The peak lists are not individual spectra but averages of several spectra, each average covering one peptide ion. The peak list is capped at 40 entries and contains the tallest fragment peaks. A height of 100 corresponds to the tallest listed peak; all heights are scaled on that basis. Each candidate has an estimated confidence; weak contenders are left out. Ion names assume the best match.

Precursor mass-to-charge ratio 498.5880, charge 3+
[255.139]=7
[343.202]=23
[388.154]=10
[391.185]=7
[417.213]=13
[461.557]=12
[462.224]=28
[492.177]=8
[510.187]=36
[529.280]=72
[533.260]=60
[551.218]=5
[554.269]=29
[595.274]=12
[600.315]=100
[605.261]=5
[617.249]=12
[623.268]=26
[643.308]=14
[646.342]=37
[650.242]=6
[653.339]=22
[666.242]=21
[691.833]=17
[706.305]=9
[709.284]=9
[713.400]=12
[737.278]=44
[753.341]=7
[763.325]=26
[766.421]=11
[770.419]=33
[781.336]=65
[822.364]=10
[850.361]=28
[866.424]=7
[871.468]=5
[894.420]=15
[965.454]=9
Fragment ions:
255.14  y2-17
343.20  y3
492.18  b5-18
510.19  b5
529.28  y4
595.27  a6
600.32  y5
605.26  b6-18
623.27  b6
706.31  b7-18
713.40  y6
753.34  a8
763.33  b8-18
770.42  y7
781.34  b8
866.42  a9
871.47  y8
894.42  b9
965.45  b10
Peptide: AHEGDITGIAWAPR
Estimated confidence: 99%
Modifications: none
Molecular formula: C66H100N20O20
Calculated mass: 1492.7423 Da
Matched intensity: 55%
Residues the ladder does not order: A1-D5, A12-R14

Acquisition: Sample: Zea mays. Peptide fragmentation: CID.